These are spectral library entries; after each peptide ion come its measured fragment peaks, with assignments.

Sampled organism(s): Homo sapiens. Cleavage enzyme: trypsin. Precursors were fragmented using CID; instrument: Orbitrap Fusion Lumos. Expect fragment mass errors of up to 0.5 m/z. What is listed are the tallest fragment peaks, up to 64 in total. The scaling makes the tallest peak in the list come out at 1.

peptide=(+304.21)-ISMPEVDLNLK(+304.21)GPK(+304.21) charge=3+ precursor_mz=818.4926
388.3; 0.03
390.3; 0.05 "a1"
418.3; 0.15 "b1"
441.2; 0.03
451.3; 0.13 "y1"
505.3; 0.08 "b2"
519.4; 0.12 "y4++"
548.3; 0.15 "y2"
549.5; 0.03 "y2 13C"
576.0; 0.06 "y5++"
587.3; 0.03
605.3; 0.49 "y3"
606.5; 0.14 "y3 13C"
618.2; 0.03 "b3-H2O"
619.3; 0.03
630.2; 0.04
633.3; 0.06
636.3; 0.19 "b3"
637.3; 0.05 "b3 13C"
689.6; 0.53 "y7++"
747.4; 0.04
796.6; 0.06 "y9++"
803.4; 0.04
804.4; 0.08
812.7; 0.13 "precursor-H2O+++"
862.4; 0.07 "b5"
901.4; 0.03
909.9; 0.41 "y11++"
911.6; 0.08
917.3; 0.03
925.2; 0.74 "b11++"
926.0; 0.12
953.9; 0.18 "b12++"
961.5; 0.03 "b6"
975.6; 0.10
996.8; 0.04
1003.3; 0.05
1010.4; 0.04
1018.8; 0.29 "y13++"
1019.6; 0.10
1037.7; 0.10 "y4"
1038.7; 0.09
1075.7; 0.09
1076.5; 0.25 "b7"
1077.6; 0.11 "b7 13C"
1111.9; 0.06
1113.0; 0.17
1113.8; 0.06
1137.9; 0.03
1138.8; 0.12
1139.8; 0.07
1141.3; 0.12
1142.2; 0.05
1147.1; 0.49
1147.9; 1.00
1148.9; 0.38
1149.9; 0.89
1150.7; 0.82 "y5"
1151.7; 0.07 "y5 13C"
1190.6; 0.04
1303.6; 0.04 "b9"
1377.6; 0.03
1416.8; 0.04 "b10"
1417.8; 0.04 "b10 13C"
Estimated confidence: fairly high